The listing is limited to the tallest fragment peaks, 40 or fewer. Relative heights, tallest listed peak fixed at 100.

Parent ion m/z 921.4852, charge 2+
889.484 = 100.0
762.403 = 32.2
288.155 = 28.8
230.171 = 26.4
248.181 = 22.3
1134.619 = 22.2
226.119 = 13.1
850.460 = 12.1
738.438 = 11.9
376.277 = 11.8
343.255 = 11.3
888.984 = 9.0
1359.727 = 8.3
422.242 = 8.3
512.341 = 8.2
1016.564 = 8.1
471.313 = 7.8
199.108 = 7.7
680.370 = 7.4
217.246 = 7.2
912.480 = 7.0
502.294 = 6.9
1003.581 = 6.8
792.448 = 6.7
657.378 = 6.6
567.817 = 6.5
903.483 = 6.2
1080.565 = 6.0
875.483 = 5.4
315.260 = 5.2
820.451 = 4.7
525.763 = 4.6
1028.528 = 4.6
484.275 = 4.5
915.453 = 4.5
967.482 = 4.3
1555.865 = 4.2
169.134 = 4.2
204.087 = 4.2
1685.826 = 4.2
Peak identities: y1 at 376.277, y4 at 762.403, y5 at 875.483, b1 at 343.255, b2 at 471.313, b4 at 657.378, b6 at 967.482, b7 at 1080.565, b6-64 at 903.483, b7-64 at 1016.564, a1 at 315.260, prec-64(2+) at 889.484, prec-18(2+) at 912.480, whole tag at 230.171
Interpretation: [TMT6plex]-IQGEYM[Oxidation]IPC[Carbamidomethyl]EK[TMT6plex] [99%]
Mods: a TMT 6/10/11-plex tag on the N-terminus, oxidation on M6, carbamidomethylation on C9 and a TMT 6/10/11-plex tag on K11 | Formula: C75[13C]8H134N16[15N]2O24S2 | Calculated monoisotopic mass: 1840.9469 Da | Intensity explained: 51% | Cleavages seen: 6 of 10 | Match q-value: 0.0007 | Protein: Cathepsin D (Ctsd, P24268) | Specificity: one end was not made by the enzyme | Order taken from the database: G3-E4, Y5-M6, P8-E10

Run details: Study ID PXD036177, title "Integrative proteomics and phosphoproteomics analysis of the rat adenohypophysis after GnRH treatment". The sample comes from Rattus norvegicus. The sample: material: adenohypophysis; multiplexed conditions: negative control and GnRH (gonadorelin) treated. Proteins were cut into peptides with trypsin. Instrument: Q Exactive HF; fragmentation: HCD.